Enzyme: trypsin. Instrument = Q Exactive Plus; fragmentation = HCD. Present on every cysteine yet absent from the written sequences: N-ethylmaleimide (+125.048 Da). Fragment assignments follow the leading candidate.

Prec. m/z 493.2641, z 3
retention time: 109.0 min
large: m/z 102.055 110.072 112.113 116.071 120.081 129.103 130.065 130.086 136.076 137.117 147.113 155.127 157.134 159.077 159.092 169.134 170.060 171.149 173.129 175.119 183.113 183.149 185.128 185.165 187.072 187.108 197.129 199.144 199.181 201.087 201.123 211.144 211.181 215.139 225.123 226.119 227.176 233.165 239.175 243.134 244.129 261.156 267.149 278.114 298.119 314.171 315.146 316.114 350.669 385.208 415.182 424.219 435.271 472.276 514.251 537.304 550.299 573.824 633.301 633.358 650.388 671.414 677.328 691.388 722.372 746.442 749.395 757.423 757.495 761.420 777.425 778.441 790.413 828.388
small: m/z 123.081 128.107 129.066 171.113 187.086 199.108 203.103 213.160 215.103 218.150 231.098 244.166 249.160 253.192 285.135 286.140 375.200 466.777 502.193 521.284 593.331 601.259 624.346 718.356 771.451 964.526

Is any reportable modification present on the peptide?
Negative.

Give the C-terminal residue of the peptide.
Lysine, written K.

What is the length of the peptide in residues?
12 residues.

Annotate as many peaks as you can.
102.055 -> immonium E, 129.103 -> y1-18, 130.086 -> y1-17, 136.076 -> immonium Y, 147.113 -> y1, 159.092 -> immonium W, 171.149 -> a2, 199.144 -> b2, 244.129 -> y2-17, 261.156 -> y2, 286.140 -> internal VDA, 314.171 -> b3, 316.114 -> internal DAE, 385.208 -> b4, 415.182 -> internal VDAE, 424.219 -> y3, 502.193 -> internal DAEW, 514.251 -> b5, 537.304 -> y4, 633.358 -> y5-17, 650.388 -> y5, 761.420 -> y6-17, 778.441 -> y6, 828.388 -> b7, 964.526 -> y7

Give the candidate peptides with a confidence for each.
1. VVDAEWQILYNK	0.99